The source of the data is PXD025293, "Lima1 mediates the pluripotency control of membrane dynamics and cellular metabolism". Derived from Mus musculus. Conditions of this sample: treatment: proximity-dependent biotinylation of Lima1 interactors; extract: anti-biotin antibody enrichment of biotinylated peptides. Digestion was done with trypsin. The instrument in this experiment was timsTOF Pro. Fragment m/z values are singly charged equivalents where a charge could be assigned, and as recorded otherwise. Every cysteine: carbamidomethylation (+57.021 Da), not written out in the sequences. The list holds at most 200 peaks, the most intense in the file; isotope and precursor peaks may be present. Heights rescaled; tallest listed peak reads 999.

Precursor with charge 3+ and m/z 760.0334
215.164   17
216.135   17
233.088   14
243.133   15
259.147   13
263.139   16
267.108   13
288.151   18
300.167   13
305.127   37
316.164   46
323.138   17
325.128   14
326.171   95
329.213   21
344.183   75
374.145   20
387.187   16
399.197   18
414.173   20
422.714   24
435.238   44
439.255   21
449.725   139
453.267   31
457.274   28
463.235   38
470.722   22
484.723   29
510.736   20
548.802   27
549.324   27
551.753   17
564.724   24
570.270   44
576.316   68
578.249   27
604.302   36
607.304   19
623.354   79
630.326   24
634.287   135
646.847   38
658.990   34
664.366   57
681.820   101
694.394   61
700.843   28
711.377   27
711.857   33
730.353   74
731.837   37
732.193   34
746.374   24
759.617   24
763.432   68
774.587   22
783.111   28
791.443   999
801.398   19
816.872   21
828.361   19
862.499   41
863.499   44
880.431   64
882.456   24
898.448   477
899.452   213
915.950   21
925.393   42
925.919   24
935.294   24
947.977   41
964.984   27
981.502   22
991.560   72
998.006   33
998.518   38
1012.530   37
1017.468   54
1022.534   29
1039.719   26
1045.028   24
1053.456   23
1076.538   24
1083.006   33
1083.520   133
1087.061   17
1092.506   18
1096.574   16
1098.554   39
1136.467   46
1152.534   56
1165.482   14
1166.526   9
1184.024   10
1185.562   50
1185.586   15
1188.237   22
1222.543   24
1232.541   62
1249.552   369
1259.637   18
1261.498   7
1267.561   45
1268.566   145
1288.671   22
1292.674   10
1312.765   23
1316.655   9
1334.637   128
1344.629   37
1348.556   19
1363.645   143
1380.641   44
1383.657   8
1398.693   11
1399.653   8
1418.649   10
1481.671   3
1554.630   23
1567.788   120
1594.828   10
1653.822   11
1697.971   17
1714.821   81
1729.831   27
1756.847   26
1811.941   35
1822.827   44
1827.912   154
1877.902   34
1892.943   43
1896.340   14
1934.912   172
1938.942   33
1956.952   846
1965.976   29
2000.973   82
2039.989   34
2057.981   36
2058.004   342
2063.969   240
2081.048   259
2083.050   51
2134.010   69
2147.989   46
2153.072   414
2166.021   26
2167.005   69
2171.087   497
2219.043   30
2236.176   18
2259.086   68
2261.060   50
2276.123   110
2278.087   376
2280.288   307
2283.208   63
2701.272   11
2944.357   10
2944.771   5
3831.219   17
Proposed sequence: unassigned
Neutral mass: 2277.078 Da